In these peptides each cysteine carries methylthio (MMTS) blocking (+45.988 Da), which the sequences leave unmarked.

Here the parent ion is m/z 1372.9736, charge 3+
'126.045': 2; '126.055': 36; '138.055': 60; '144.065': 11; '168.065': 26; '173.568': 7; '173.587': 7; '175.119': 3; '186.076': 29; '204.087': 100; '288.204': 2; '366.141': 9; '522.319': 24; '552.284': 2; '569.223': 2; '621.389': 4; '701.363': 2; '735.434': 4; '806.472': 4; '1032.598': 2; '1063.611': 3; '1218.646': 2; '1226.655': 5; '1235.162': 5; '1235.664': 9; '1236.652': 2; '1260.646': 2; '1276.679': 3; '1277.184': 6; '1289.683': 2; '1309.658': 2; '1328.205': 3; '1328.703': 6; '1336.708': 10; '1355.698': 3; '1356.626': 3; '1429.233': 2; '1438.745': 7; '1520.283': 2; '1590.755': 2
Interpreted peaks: 175.12 = y1+ | 288.20 = y2+ | 522.32 = y4+ | 621.39 = y5+ | 735.43 = y6+ | 806.47 = y7+ | 1063.61 = y10+ | 1289.68 = y12-NH3+ | 701.36 = b7-H2O+ | 138.06 = HexNAc fragment | 144.07 = HexNAc fragment | 168.07 = HexNAc-2H2O | 186.08 = HexNAc-H2O | 204.09 = HexNAc | 366.14 = HexHexNAc | 1235.16 = Y0++ | 1336.71 = Y1++ | 1235.66 = Y0++ isotope
First choice: LGLSFNSITVMENGSLANVPHLR carrying about 1648 Da of N-glycan of unsettled composition [0.90]
Observed mass: 4115.899 Da

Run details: Sample origin: Mus musculus. Conditions of this sample: material: lacrimal gland; strain: NOR/LtJ (NOD-derived); health: Sjögren's disease model (dry eye); time: 38 weeks of age; extract: urea lysate, S-Trap tryptic digest. Proteins were proteolysed with trypsin. Acquisition details: instrument Orbitrap Fusion ETD, fragmentation HCD.